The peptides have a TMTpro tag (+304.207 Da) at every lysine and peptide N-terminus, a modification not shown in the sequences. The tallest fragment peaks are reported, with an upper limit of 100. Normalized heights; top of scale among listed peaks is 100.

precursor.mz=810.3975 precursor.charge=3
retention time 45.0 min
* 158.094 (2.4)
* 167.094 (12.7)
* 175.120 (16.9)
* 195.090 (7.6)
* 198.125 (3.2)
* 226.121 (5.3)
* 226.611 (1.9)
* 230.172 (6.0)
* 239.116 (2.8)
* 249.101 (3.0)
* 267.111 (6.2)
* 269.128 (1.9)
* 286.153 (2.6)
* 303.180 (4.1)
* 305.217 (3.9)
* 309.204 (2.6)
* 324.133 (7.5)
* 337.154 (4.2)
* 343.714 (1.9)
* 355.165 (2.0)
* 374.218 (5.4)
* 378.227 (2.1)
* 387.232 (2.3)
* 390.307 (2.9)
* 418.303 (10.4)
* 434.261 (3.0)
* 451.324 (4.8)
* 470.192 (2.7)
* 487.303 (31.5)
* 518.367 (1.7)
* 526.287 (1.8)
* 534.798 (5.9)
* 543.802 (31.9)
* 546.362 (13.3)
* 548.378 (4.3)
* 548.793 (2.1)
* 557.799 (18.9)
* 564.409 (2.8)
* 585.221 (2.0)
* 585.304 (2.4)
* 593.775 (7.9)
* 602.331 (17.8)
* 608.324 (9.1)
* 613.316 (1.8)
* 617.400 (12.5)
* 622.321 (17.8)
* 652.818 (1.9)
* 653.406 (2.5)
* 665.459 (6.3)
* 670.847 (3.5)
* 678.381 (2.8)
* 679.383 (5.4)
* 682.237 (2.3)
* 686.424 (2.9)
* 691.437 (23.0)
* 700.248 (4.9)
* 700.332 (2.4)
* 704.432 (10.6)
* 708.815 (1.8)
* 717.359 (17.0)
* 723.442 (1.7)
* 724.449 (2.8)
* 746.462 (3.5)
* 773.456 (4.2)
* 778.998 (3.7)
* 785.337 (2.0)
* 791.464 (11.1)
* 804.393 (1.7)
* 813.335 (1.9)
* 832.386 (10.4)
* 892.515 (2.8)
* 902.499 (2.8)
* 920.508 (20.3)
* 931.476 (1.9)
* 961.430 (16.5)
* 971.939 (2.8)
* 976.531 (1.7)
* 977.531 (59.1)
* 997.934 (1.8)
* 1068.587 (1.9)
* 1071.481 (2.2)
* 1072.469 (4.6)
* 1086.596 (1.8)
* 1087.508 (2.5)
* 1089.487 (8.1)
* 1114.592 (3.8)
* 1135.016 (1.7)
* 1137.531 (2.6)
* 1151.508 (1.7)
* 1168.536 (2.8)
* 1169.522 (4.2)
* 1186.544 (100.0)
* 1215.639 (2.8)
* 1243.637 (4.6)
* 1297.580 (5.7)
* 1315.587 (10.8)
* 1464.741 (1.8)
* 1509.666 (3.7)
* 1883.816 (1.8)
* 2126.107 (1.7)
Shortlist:
1. LQASSEGHEPQEDDDLAQR - very strong, 99%
Molecular formula: C93[13C]7H158N28[15N]2O40
Precursor mass error: +11.5 ppm
Bonds covered: 18 of 18
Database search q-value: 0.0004
Source protein: Small ribosomal subunit protein mS23 (Mrps23, Q8VE22)
Position in protein: 145-163
Residues the ladder does not order: none
Explained peaks:
1186.544	y10
977.531	b7
487.303	y4
920.508	b6
557.799	b8++
602.331	y5
622.321	b9++
717.359	y6
175.120	y1
961.430	y8
546.362	b2
167.094	internal GH-CO
617.400	b3
791.464	b5
1315.587	y11
704.432	b4
832.386	y7
418.303	b1
1089.487	y9
593.775	y10++
195.090	internal GH
324.133	internal EGH
267.111	internal HE
1297.580	y11-H2O
374.218	y3
226.121	internal PQ
700.248	internal PQEDDD
1072.469	y9-NH3
1243.637	b9
1169.522	y10-NH3
773.456	b5-H2O
337.154	internal EPQ-H2O
303.180	y2
305.217	tag ion
1114.592	b8
1509.666	y13
670.847	b10++
198.125	internal PQ-CO
249.101	internal HE-H2O
686.424	b4-H2O
390.307	a1
239.116	internal HE-CO
1168.536	y10-H2O
971.939	b15++
1215.639	a9
892.515	a6
902.499	b6-H2O
470.192	internal PQED
286.153	y2-NH3
158.094	y1-NH3
700.332	y6-NH3
585.304	y5-NH3
1071.481	y9-H2O
548.793	b8-H2O++
585.221	internal PQEDD
355.165	internal EPQ
613.316	b9-H2O++
1883.816	y17
1086.596	a8
997.934	y18-NH3++
518.367	a2
804.393	p-H2O+++

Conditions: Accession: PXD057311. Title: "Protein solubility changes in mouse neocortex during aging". The sample was sourced from Mus musculus. The study examines how protein solubility changes in mouse neocortex during aging, profiling the insoluble proteome (insolubilome) as a readout of proteostasis. Neocortex tissue fractions from mice of different ages were labelled with 18-plex TMT, pooled and fractionated, so every run contains all conditions. The sample: run type: fraction series; material: neocortex; fraction: basic pH fraction 30. Protease: trypsin. Peptides were fragmented with HCD and the spectra were recorded on Orbitrap Exploris 480.